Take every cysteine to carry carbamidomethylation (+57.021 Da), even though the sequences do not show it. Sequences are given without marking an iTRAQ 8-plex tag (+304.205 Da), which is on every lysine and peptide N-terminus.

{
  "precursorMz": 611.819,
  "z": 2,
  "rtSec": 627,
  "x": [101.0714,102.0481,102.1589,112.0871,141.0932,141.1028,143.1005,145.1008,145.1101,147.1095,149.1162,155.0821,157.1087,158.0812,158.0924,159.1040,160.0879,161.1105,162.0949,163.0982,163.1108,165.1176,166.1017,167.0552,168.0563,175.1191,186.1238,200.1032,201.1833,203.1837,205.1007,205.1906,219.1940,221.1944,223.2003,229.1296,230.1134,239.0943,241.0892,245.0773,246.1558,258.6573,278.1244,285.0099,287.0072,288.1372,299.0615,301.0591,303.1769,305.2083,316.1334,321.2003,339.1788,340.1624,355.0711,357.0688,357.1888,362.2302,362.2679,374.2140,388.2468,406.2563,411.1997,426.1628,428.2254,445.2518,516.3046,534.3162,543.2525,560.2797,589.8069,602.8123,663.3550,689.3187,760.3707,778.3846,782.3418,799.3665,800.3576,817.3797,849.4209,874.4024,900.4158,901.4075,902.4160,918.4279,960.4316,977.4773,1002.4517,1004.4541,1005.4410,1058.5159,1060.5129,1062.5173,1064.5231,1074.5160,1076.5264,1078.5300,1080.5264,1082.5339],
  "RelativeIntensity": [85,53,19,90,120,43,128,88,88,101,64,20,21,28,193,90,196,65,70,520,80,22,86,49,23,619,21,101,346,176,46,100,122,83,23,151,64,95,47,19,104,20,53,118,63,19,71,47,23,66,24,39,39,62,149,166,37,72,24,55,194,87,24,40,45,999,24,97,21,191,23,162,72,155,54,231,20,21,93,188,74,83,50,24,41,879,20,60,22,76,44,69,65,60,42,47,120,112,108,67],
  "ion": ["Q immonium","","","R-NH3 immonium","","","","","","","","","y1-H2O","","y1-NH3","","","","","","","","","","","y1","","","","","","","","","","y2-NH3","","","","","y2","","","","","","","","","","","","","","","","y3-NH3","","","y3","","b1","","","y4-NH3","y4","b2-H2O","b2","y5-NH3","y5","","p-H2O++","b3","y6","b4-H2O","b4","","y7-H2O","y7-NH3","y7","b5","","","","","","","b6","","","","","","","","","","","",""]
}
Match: TQEDAQAR
Match probability: 99%
Elemental formula: C42[13C]7H83N16[15N]O19; Calculated mass: 1221.6256 Da; Intensity explained: 38%; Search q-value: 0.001; Species: Microcystis aeruginosa

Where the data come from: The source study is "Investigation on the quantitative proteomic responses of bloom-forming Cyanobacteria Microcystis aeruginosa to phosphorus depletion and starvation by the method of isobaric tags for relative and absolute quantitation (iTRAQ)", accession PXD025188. Sample source (organism): Microcystis aeruginosa. Conditions of this sample: strain: FACHB-905; material: cells; medium: BG-11 with varied phosphorus; time: 7 days; mixed conditions: phosphorus 5.4 mg/L (2 replicates), 0.054 mg/L (3 replicates), 0 mg/L (3 replicates); fraction: SCX fraction 6. Enzymatic digestion was performed using trypsin. Which instrument and fragmentation? Q Exactive HF and HCD.